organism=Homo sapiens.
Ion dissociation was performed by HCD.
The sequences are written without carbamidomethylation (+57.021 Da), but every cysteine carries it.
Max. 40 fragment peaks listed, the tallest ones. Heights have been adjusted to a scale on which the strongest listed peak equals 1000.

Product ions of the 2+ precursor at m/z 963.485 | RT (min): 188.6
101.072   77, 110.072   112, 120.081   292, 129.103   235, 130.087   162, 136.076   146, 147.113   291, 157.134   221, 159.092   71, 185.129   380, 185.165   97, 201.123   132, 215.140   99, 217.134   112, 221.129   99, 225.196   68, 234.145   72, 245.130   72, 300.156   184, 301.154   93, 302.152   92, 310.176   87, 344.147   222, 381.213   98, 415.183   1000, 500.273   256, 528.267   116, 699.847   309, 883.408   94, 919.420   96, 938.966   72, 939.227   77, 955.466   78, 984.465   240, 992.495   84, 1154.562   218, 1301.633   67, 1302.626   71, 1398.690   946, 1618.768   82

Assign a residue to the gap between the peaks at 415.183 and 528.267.
Here the gap is 113.084, a match for leucine or isoleucine (L/I) with its residue mass of 113.084.

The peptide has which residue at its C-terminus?
K, that is, lysine.

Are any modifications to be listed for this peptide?
None.

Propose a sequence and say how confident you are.
AIDDIPFGITSNSDVFSK
Confidence: 90%

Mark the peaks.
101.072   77 unassigned, 110.072   112 unassigned, 120.081   292 immonium F, 129.103   235 y1-H2O, 130.087   162 y1-NH3, 136.076   146 unassigned, 147.113   291 y1, 157.134   221 a2, 159.092   71 unassigned, 185.129   380 b2, 185.165   97 unassigned, 201.123   132 unassigned, 215.140   99 internal IT, 217.134   112 internal PF-CO, 221.129   99 unassigned, 225.196   68 unassigned, 234.145   72 y2, 245.130   72 internal PF, 300.156   184 b3, 301.154   93 unassigned, 302.152   92 internal PFG, 310.176   87 unassigned, 344.147   222 internal IDD, 381.213   98 y3, 415.183   1000 b4, 500.273   256 a5, 528.267   116 b5, 699.847   309 y13++, 883.408   94 y8, 919.420   96 unassigned, 938.966   72 unassigned, 939.227   77 unassigned, 955.466   78 unassigned, 984.465   240 y9, 992.495   84 unassigned, 1154.562   218 y11, 1301.633   67 y12, 1302.626   71 y12 13C, 1398.690   946 y13, 1618.768   82 unassigned

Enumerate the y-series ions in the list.
y1, y2, y3, y8, y9, y11, y12 and y13.

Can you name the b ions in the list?
b2, b3, b4 and b5.